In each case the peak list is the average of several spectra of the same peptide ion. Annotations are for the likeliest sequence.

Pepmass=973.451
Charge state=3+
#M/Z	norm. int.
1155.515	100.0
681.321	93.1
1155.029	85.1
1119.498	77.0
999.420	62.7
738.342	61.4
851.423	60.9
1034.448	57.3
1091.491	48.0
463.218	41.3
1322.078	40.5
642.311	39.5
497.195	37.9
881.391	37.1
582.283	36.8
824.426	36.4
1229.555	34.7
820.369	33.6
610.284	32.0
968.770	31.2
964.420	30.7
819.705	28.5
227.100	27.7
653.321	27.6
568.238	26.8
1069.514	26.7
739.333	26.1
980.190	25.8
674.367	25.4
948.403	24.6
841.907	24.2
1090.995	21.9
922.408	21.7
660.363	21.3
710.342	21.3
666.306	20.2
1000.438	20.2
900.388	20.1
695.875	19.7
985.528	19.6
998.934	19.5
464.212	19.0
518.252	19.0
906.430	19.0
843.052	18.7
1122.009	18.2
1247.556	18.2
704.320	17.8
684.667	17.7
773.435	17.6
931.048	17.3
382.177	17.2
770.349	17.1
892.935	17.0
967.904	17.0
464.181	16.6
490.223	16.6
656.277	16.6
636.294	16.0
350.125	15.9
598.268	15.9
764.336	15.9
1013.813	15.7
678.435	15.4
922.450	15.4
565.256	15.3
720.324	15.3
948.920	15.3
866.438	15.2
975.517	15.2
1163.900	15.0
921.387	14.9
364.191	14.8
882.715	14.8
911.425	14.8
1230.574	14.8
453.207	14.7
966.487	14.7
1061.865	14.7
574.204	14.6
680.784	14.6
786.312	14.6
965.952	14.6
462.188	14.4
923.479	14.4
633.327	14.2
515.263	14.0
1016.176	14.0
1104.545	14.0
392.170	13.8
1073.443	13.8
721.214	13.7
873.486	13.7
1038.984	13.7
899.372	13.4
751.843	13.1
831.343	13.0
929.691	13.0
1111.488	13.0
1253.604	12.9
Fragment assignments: 364.191 a3; 392.170 b3; 463.218 b4; 582.283 a5; 610.284 b5; 653.321 a6; 674.367 y6; 681.321 b6; 710.342 y12 2+; 720.324 b7-H2O; 738.342 b7; 739.333 b7 isotope; 773.435 y7; 843.052 y23 3+; 851.423 b8; 881.391 y24 3+; 922.450 b9; 948.403 y16 2+; 948.920 y16 2+ isotope; 985.528 y9; 998.934 y17 2+; 1034.448 y18 2+; 1073.443 b19 2+; 1090.995 y19 2+; 1091.491 y19 2+ isotope; 1104.545 b11-H2O; 1119.498 y20 2+; 1155.029 y21 2+; 1155.515 y21 2+ isotope; 1322.078 b24 2+
Match: YLDAFAGIATVC[+57.0215]C[+57.0215]GHC[+57.0215]HPDVVDAITR [0.99]
Modifications: carbamidomethylation on C12, carbamidomethylation on C13 and carbamidomethylation on C16; Formula: C125H192N36O39S3; Monoisotopic mass: 2917.3310 Da; Backbone bonds with an ion: 14 of 25; Residues the ladder does not order: Y1-L2, V11-G14, H15-H17, P18-D19, V21-I24, T25-R26

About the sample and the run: Sample organism: Zea mays. The fragments were produced by CID.